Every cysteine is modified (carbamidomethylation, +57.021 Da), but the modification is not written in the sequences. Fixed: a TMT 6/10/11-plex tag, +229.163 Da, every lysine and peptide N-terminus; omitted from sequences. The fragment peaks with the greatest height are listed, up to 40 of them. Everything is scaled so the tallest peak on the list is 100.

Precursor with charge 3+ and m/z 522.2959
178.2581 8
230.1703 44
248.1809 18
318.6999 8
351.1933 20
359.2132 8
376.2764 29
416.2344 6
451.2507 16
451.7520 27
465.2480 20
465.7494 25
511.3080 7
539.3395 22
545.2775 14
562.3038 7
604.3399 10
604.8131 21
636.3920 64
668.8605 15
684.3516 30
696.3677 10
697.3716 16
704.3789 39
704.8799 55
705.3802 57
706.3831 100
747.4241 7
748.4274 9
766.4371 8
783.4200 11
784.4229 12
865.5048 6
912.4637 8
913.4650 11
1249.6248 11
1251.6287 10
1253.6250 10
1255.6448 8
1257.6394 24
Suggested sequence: EGERVEPYK
Confidence: 99%
Mass error: -0.2 ppm | Bond coverage: 7 of 8 | Precursor neutral mass: 1563.866 Da | Order not shown by the fragments: V5-E6
What each peak is: y3 at 636.3920, tag ion at 230.1703, b4-NH3 at 684.3516, y1 at 376.2764, y2 at 539.3395, b6²⁺ at 465.2480, b4²⁺ at 351.1933, b3 at 545.2775, b5-NH3 at 783.4200, y3²⁺ at 318.6999, b6-NH3 at 912.4637, b1 at 359.2132, y4-H2O at 747.4241, b2 at 416.2344

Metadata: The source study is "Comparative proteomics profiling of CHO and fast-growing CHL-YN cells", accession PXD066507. Origin (species): Cricetulus griseus. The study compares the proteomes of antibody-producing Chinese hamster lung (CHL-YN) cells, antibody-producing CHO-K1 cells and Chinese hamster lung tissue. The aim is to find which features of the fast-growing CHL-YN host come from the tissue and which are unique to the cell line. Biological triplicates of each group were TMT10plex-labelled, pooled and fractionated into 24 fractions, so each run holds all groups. Conditions of this sample: tmt channels: CHO-K1-IgG cells, CHL-YN-IgG cells, lung tissue (triplicates); fraction: 23. Digestion protease: trypsin. The instrument in this experiment was Orbitrap Fusion Lumos; ions were fragmented by HCD.